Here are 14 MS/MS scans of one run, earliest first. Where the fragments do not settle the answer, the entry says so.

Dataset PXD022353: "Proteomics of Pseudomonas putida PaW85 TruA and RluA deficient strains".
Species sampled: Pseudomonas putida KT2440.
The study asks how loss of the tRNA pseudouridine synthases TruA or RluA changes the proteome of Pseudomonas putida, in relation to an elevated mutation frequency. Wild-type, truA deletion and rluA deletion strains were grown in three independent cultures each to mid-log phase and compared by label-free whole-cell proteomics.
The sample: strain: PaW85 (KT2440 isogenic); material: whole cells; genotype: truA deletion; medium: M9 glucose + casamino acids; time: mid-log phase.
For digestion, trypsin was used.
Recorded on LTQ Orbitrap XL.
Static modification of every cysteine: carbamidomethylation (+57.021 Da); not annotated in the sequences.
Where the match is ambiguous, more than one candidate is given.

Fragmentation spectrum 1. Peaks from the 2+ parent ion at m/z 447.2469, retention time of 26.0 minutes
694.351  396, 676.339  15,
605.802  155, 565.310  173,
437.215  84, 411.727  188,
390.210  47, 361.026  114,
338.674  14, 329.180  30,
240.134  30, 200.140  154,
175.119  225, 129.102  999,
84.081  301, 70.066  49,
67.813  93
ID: AKEKFDR 90%
PTMs: none
Precursor mass error: +2.9 ppm
Observed mass: 892.479 Da
Fragment assignments: 694.351 y5; 84.081 immonium K-17; 175.119 y1; 411.727 y6^2; 565.310 y4; 200.140 b2; 437.215 y3; 329.180 b3; 676.339 y5-18; 338.674 y5-18^2

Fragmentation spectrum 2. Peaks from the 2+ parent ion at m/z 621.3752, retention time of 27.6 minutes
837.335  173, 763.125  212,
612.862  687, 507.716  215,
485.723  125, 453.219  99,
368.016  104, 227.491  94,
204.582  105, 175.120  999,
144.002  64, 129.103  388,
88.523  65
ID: no peptide assigned
Observed mass: 1240.736 Da

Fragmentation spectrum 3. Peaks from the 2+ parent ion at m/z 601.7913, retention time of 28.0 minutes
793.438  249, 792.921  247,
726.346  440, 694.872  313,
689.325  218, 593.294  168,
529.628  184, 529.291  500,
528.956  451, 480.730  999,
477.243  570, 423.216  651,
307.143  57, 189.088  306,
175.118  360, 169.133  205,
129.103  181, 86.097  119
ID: IEDRPDNSTR 95%
PTMs: none
Precursor mass error: -0.6 ppm
Observed mass: 1201.568 Da
Fragment assignments: 480.730 y8^2; 423.216 y7^2; 477.243 y4; 726.346 b6; 175.118 y1; 189.088 int(ST); 689.325 y6; 86.097 immonium L/I

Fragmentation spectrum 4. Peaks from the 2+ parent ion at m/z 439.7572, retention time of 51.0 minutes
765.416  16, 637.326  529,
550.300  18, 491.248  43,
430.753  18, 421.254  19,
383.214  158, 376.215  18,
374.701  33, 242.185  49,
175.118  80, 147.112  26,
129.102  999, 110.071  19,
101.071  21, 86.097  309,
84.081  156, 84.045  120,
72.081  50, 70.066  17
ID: LKSEFVR 95%
PTMs: none
Precursor mass error: -2.6 ppm
Observed mass: 877.500 Da
Fragment assignments: 637.326 y5; 86.097 immonium L/I; 383.214 y6^2; 84.081 immonium K-17; 84.045 immonium E-18; 175.118 y1; 72.081 immonium V; 242.185 b2; 374.701 y6-17^2; 421.254 y3; 550.300 y4; 430.753 parent-18^2; 765.416 y6

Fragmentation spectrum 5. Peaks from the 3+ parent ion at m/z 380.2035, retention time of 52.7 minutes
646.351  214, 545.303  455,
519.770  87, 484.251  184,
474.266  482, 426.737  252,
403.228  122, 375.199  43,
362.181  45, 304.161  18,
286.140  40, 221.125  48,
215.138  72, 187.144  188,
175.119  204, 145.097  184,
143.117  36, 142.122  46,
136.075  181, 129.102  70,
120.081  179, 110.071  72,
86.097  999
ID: EGGRPPAAVER 95%
PTMs: none
Precursor mass error: -0.3 ppm
Observed mass: 1137.589 Da
Fragment assignments: 474.266 y4; 545.303 y5; 175.119 y1; 403.228 y3; 304.161 y2

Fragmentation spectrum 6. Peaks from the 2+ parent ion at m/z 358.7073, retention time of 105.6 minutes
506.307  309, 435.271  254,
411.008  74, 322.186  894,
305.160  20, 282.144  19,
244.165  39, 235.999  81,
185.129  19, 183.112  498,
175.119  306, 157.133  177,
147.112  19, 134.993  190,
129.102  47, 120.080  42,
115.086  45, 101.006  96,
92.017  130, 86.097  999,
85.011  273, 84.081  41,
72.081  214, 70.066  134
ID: unidentified
Observed mass: 715.400 Da

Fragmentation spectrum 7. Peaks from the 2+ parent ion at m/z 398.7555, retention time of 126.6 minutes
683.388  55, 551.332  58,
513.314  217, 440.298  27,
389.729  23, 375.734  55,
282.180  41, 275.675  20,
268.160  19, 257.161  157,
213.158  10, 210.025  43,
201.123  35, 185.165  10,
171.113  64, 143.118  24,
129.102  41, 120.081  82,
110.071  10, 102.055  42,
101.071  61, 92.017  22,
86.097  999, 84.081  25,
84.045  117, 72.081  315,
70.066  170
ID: no confident match
Observed mass: 795.496 Da

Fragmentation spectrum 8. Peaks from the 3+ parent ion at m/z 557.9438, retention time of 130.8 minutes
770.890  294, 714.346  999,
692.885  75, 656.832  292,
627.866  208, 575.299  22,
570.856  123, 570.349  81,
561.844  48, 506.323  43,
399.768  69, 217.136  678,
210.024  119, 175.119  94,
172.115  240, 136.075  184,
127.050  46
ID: MIDYIRDGQEIYR 85%; else MLDYIRDGQEIYR 5%
Mass alone cannot separate the I and L versions.
PTMs: none
Precursor mass error: +0.6 ppm
Observed mass: 1670.810 Da
Fragment assignments (top candidate): 714.346 y11^2; 217.136 a2; 770.890 y12^2; 656.832 y10^2; 136.075 immonium Y; 175.119 y1; 575.299 y9^2

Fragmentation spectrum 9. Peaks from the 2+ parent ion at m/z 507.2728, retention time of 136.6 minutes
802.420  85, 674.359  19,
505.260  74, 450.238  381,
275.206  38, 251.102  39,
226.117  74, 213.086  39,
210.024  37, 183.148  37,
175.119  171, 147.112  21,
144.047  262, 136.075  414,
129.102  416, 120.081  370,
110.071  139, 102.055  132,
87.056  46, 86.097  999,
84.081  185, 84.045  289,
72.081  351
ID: none found
Observed mass: 1012.531 Da

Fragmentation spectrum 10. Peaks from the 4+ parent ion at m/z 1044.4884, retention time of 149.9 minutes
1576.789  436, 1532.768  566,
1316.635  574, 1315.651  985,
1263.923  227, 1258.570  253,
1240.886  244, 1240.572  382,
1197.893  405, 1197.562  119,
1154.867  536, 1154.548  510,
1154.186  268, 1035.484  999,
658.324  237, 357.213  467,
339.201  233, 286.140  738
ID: unidentified
Observed mass: 4173.924 Da

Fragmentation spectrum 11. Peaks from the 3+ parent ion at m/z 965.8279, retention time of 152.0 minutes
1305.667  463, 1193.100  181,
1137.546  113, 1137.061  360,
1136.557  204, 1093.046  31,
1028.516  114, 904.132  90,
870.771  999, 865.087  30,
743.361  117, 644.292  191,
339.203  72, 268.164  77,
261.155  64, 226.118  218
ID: VSVPQLSEGLCGASRPGHFEGVATVVNK 60%; else something else 40%
Observed mass: 2894.462 Da
Fragment assignments: 870.771 y25^3; 1305.667 y25^2; 1137.061 y22^2 M+1; 1136.557 y22^2; 1193.100 y23^2; 1028.516 y20^2; 268.164 b3-18; 339.203 int(PQL); 261.155 y2; 1093.046 y21^2

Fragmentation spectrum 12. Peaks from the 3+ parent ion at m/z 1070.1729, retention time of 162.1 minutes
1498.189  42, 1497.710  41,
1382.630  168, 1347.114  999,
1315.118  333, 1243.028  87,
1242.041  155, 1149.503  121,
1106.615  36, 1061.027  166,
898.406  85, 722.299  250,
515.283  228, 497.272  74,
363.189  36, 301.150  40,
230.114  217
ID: no reliable match
Observed mass: 3207.497 Da

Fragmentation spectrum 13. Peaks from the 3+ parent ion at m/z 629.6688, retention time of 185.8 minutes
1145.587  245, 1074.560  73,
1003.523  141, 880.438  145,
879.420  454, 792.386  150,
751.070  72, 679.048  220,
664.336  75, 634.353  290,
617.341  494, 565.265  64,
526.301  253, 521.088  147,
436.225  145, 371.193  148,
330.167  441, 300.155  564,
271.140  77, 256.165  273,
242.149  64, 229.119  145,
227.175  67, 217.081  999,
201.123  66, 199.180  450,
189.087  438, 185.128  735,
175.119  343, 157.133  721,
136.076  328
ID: ALAAQALQLQSQVEAMSK 90%
PTMs: none
Precursor mass error: -4.5 ppm
Observed mass: 1885.985 Da
Fragment assignments: 185.128 b2; 157.133 a2; 300.155 int(VEA); 879.420 y8; 256.165 b3; 526.301 b6; 792.386 y7; 436.225 y4; 271.140 int(AAQ); 664.336 y6; 565.265 y5

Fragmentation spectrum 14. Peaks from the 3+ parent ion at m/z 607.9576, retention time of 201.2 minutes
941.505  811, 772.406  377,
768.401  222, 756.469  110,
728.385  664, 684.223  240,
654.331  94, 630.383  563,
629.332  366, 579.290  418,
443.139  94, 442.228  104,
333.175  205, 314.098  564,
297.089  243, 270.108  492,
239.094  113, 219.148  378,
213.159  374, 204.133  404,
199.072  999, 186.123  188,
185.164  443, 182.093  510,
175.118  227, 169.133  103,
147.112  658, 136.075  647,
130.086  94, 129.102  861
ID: no confident match
Observed mass: 1820.851 Da